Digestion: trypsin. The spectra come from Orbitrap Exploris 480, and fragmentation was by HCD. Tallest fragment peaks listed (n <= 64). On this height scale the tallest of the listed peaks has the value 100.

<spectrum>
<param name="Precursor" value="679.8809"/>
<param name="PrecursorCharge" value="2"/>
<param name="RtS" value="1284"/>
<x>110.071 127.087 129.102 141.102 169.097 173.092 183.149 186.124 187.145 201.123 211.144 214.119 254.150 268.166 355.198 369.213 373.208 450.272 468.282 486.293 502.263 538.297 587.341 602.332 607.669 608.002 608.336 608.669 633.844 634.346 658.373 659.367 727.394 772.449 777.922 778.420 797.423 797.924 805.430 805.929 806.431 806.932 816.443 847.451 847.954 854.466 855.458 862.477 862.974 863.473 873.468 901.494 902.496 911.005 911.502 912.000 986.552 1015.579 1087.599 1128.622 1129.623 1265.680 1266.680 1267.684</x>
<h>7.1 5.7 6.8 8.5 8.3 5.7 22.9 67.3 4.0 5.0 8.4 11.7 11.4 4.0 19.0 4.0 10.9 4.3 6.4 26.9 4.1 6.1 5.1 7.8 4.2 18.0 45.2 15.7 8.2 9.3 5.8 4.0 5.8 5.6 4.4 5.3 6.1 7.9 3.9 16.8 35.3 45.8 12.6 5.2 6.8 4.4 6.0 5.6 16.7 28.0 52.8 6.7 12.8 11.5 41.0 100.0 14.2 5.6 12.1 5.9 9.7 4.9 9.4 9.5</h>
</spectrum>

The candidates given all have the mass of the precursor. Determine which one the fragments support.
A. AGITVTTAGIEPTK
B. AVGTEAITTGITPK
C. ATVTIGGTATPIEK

Answer C: ATVTIGGTATPIEK. Matched fragment ions of the b and y series: 2 for A, 0 for B and 9 for C.

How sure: secure, 99%
Annotated peaks: y5 = 587.341; y6 = 658.373; y8 = 816.443; y10 = 986.552; y11 = 1087.599; b2 = 173.092; b4 = 373.208; b5 = 486.293; b10 = 873.468; y1-H2O = 129.102; b3-H2O = 254.150; b4-H2O = 355.198; b5-H2O = 468.282; b10-H2O = 855.458